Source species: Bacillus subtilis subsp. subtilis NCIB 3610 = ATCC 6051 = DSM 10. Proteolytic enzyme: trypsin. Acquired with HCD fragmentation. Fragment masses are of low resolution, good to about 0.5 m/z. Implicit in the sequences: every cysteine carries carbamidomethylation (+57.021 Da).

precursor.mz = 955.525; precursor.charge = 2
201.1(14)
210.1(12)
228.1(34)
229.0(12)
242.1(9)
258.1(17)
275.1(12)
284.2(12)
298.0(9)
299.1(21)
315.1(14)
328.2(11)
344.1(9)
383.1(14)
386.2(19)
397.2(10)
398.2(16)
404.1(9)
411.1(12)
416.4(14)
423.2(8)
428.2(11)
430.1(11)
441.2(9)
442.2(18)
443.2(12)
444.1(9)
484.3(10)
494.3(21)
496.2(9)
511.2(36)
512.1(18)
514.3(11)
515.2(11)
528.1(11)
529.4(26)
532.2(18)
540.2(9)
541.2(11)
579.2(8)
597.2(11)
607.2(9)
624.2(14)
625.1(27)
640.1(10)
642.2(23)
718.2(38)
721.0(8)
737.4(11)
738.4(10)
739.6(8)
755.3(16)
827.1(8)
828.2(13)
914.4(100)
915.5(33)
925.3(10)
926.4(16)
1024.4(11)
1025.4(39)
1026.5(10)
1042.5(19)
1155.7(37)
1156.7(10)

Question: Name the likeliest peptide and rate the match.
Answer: INAETLLLQPVWQEQK 99%

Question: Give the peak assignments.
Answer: 210.1 = b2-H2O, 228.1 = b2, 258.1 = y2-NH3, 275.1 = y2, 299.1 = b3, 404.1 = y3, 411.1 = b4-NH3, 428.2 = b4, 511.2 = b5-H2O, 515.2 = y4-NH3, 532.2 = y4, 625.1 = b6-NH3, 642.2 = b6, 718.2 = y5, 737.4 = b7-H2O, 755.3 = b7, 914.4 = y7, 915.5 = y7 isotope, 1024.4 = y8-H2O, 1025.4 = y8-NH3, 1026.5 = y8-NH3 isotope, 1042.5 = y8, 1155.7 = y9, 1156.7 = y9 isotope

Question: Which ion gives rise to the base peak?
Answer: m/z 914.4 corresponds to y7, i.e. the last 7 residues (PVWQEQK), charge 1+.

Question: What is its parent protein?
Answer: Polyketide synthase PksN (pksN, O31782), residues 1997 to 2012.